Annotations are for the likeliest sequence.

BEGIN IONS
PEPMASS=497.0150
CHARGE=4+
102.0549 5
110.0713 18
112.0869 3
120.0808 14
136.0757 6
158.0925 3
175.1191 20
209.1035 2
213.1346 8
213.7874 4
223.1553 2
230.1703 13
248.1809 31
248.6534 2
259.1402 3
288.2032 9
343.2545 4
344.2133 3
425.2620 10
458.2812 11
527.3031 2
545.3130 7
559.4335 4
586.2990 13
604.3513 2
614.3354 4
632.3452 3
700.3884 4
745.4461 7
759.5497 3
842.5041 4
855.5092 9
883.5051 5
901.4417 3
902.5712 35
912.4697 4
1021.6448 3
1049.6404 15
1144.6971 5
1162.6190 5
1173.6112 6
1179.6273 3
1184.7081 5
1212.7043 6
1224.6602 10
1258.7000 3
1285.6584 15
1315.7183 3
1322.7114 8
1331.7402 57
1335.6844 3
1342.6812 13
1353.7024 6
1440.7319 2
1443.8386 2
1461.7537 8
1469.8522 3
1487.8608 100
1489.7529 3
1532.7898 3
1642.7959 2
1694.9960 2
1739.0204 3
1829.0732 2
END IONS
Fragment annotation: 175.12 (y1), 288.20 (y2), 425.26 (y3), 213.13 (y3 2+), 248.65 (y4 2+), 700.39 (y6), 912.47 (y8), 1224.66 (y11), 1353.70 (y12), 1440.73 (y13), 1642.80 (y15), 343.25 (b1), 458.28 (b2), 545.31 (b3), 632.35 (b4), 1285.66 (b10), 1342.68 (b11), 1489.75 (b12), 158.09 (y1-NH3), 1335.68 (y12-H2O), 527.30 (b3-H2O), 614.34 (b4-H2O), 604.35 (a4), 1461.75 (a12), 102.05 (E immonium), 110.07 (H immonium), 112.09 (R-NH3 immonium), 120.08 (F immonium), 230.17 (cleaved tag)
Proposed peptide: [TMT6plex]-IDSSEGVRPDGFAHIR
Probability: 99%
Modified residues: a TMT 6/10/11-plex tag on the N-terminus
Calculated monoisotopic mass: 1984.0329 Da
Mass error: -1.0 ppm
Intensity explained: 36%
Bonds covered: 12 of 15
Source protein: Collagen alpha-3(VI) chain (COL6A3, P12111)
Organism: Homo sapiens
Cleavage: one end was not made by the enzyme
Order taken from the database: G6-R8, P9-D10

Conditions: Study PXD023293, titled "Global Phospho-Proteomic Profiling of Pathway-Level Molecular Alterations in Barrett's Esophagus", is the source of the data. Organism(s): Homo sapiens. The protease here was trypsin. Measured on Q Exactive HF-X. Charge deconvolution was applied to those fragments whose charge was readable.